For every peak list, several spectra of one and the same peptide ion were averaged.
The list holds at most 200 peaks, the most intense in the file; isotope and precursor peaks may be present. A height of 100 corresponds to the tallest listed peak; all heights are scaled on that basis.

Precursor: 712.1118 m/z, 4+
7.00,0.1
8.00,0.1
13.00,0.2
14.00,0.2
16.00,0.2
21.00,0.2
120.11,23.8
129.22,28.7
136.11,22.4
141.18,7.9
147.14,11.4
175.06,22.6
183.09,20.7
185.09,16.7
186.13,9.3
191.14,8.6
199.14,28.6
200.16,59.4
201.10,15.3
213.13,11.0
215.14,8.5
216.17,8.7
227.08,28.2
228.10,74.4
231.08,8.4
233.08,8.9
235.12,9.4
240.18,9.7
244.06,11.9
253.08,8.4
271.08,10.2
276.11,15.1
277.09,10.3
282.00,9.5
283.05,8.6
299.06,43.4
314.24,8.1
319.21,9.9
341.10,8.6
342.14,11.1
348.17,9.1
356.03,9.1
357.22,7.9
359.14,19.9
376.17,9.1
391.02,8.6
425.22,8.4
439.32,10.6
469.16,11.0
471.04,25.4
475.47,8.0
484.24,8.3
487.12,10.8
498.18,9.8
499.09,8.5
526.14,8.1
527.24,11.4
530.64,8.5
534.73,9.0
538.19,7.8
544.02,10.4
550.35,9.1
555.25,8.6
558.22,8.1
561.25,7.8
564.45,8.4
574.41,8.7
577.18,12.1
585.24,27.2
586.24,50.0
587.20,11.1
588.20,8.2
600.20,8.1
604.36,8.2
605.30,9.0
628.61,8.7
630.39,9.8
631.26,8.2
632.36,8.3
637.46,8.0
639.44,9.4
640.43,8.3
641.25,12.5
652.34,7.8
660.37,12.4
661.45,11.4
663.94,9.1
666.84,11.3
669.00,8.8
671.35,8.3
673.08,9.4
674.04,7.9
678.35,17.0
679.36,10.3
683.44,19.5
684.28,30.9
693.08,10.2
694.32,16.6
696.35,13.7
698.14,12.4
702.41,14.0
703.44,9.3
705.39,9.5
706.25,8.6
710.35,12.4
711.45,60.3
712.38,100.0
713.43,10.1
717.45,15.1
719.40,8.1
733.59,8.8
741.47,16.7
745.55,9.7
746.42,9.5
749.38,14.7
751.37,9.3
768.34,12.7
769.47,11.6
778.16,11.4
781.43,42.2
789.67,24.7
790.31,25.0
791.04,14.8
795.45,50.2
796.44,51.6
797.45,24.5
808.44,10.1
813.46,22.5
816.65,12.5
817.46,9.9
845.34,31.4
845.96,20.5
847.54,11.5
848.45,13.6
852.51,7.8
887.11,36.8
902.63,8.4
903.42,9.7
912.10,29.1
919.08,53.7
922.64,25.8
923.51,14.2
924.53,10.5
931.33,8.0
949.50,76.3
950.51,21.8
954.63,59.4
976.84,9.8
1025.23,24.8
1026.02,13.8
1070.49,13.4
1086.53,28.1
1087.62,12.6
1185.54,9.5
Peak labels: y1 at 175.06, y3 at 359.14, y5 at 585.24, y7 at 795.45, y8 at 923.51, y14 2+ at 790.31, b2 at 200.16, b3 2+ at 136.11, b6 at 586.24, b7 at 683.44, b8 at 796.44, b2-NH3 at 183.09, y18 3+ or b19 3+ at 684.28, immonium F at 120.11, b6 M+1 at 587.20, b8 M+1 at 797.45, y8 M+1 at 924.53
Proposed peptide: KAAGEEPLPEEDPSN[Deamidated]PIFKPIPEPSR
Conf.: 99%
Modifications: deamidation on N15
Elemental formula: C127H197N31O43
Explained intensity: 19%
Order not fixed by the main ion series: K1-A2, G4-E6, P9-D12, P13-F18, P20-I21, P22-E23, P24-S25

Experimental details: Sample source (organism): Zea mays. Note that fragmentation was by HCD. Fragment tolerance: 0.5 m/z.